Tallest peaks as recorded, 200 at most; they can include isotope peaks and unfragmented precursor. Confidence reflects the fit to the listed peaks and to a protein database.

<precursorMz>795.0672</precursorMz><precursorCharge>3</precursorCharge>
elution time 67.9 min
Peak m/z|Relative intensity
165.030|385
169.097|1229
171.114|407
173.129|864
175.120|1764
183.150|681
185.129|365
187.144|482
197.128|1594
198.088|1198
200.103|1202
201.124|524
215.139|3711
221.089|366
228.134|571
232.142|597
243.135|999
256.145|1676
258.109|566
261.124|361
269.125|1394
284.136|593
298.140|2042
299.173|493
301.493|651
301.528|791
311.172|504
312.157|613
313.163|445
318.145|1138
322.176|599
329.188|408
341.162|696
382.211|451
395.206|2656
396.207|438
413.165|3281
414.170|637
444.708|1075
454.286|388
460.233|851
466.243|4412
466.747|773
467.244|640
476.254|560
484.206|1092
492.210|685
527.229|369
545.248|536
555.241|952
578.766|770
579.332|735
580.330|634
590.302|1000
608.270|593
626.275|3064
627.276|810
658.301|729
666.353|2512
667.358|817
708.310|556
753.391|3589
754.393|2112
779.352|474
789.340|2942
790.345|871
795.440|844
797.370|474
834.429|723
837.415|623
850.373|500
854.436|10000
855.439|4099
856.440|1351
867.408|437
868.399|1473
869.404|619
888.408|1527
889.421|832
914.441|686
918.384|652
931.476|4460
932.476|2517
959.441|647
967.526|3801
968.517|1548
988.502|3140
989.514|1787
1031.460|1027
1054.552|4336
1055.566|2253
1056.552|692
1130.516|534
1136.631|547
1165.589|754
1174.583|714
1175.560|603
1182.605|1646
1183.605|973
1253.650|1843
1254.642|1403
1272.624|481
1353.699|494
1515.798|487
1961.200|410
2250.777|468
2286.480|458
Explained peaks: 854.436 = y8, 466.243 = y4, 1054.552 = y10, 855.439 = y8 M+1, 967.526 = y9, 215.139 = a2, 753.391 = y7, 413.165 = PAED internal, 395.206 = y3, 666.353 = y6, 754.393 = y7 M+1, 298.140 = PAE internal, 1253.650 = y12, 175.120 = y1, 1182.605 = y11, 868.399 = b9, 856.440 = y8 M+2, 169.097 = PA internal, 200.103 = AQ internal, 484.206 = PAEDA internal, 1031.460 = b10, 243.135 = b2, 1183.605 = y11 M+1, 555.241 = PAEDAA internal, 173.129 = SI-CO internal, 667.358 = y6 M+1, 1165.589 = y11-NH3, 579.332 = y5, 467.244 = y4 M+1, 414.170 = PAED internal M+1, 837.415 = y8-NH3, 869.404 = b9 M+1, 322.176 = b3-H2O, 258.109 = DAA internal, 708.310 = b7-H2O, 1130.516 = b11, 201.124 = SI internal, 299.173 = VAQ internal, 1515.798 = y14, 779.352 = b8-H2O, 797.370 = b8, 396.207 = y3 M+1, 171.114 = VA internal, 185.129 = LA internal
Suggested sequence: ELPAEDAAAYVAQSITSSLAGYR (prob. 99%)
PTMs: none; Formula: C104H163N27O37; Precursor error: +4.0 ppm; Bonds covered: 15 of 22; From protein: Putative repressor (dnrO, Q54822); Species: Streptomyces peucetius; Order not fixed by the main ion series: E1-L2, P3-A8, G21-Y22

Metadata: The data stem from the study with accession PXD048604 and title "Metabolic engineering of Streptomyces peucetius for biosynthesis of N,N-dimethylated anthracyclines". Material from Streptomyces peucetius subsp. caesius was analysed. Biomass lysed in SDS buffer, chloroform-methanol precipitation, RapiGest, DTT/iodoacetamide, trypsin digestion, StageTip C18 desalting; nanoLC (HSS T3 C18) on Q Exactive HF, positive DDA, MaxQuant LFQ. The sample was digested using trypsin. The instrument in this experiment was Q Exactive HF; ions were fragmented by HCD.